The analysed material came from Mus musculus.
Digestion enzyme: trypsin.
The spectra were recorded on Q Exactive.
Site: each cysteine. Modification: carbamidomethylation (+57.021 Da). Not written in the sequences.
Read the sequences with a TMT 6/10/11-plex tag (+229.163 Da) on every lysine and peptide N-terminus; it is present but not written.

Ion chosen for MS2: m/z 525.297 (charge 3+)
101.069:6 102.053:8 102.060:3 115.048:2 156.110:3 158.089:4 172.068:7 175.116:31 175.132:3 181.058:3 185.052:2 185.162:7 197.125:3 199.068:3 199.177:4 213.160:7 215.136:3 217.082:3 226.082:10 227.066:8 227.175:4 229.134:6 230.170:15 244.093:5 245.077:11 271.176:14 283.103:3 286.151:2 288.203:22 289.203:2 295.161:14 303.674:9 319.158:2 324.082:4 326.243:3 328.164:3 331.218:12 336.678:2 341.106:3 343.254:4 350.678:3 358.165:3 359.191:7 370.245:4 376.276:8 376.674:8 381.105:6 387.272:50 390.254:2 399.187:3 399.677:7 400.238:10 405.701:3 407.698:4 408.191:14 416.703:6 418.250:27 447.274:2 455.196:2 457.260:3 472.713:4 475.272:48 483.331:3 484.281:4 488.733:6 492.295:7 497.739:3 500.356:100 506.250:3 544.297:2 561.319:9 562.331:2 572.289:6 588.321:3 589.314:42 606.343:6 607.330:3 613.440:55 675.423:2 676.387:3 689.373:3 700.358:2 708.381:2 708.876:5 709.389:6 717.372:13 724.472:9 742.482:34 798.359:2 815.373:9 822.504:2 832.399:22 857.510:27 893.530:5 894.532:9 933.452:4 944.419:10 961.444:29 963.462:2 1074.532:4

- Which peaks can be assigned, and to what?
  y2 +IR 288.20
y3 +V 387.27
y4 +L 500.36
y5 +I 613.44
y6 +E 742.48
y7 +D 857.51
b1 +T 331.22
b2 +S 418.25
b3 +G 475.27
b4 +N 589.31
b5 +Q 717.37
b6 +D 832.40
b7 +E 961.44
b8 +I 1074.53
y2-NH3 271.18
y3-NH3 370.25
y4-NH3 483.33
y6-H2O 724.47
y8-H2O 2+ 484.28
b2-H2O 400.24
b3-H2O 457.26
b4-NH3 572.29
b6-NH3 815.37
b7-NH3 944.42
a2 390.25
a3 447.27
a4 561.32
a5 689.37
a7 933.45
int. LV 213.16
int. DE-CO 217.08
int. DE-H2O 227.07
int. IL 227.18
int. QD 244.09
int. DE 245.08
int. ILV 326.24
cleaved tag 230.17

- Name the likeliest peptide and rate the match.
  TSGNQDEILVIR
Est. probability: 99%

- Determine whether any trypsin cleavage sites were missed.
  No.